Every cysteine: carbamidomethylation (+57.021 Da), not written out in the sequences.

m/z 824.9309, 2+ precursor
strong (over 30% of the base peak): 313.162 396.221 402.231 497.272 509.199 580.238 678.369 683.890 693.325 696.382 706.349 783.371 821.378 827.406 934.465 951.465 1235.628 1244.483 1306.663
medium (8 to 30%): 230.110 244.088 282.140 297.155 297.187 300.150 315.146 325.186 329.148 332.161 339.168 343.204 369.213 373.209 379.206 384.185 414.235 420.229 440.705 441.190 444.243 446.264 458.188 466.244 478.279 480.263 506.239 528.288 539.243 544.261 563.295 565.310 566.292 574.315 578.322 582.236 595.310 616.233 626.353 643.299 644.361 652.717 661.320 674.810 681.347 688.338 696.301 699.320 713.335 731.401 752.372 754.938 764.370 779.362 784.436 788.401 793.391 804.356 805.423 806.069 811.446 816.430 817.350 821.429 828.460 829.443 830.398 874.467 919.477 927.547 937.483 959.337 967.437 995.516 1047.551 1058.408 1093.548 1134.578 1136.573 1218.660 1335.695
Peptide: ALSAATSLLQLADCSK (confident, 99%)
Monoisotopic mass: 1647.8502 Da
Bonds covered: 9 of 15
Order not fixed by the main ion series: A1-A4, D13-K16
Fragment ions:
- 934.465: y8
- 1235.628: y11
- 580.238: y5
- 1306.663: y12
- 821.378: y7
- 497.272: b6-H2O
- 509.199: y4
- 693.325: y6
- 396.221: b5-H2O
- 816.430: parent-NH3 2+
- 414.235: b5
- 1047.551: y9
- 325.186: b4-H2O
- 804.356: y7-NH3
- 1134.578: y10
- 373.209: ATSL internal

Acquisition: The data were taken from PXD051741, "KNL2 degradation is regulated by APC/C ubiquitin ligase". The sample was sourced from Arabidopsis thaliana. Sample conditions: extract: IgG bead affinity purification, in-gel tryptic digest. The digest was prepared with trypsin. Acquired on maXis.